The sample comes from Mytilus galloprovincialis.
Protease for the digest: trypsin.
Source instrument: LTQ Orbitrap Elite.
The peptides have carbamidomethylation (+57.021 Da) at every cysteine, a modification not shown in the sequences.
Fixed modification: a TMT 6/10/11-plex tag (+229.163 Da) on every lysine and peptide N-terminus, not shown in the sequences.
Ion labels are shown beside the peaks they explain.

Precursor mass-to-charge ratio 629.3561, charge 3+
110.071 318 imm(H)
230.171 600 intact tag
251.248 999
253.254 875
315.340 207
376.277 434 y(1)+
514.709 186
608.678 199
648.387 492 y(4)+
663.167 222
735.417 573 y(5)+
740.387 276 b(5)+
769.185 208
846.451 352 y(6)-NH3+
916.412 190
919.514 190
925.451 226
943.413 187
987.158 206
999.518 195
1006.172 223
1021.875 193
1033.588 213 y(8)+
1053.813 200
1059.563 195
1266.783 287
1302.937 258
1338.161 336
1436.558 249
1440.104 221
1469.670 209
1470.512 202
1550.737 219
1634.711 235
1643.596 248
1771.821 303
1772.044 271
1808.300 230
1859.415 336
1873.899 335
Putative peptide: QSHGTIGLQSGTNK 90%
Precursor neutral mass: 1885.046 Da; Residues the ladder does not order: Q1-T5, G7-Q9, G11-N13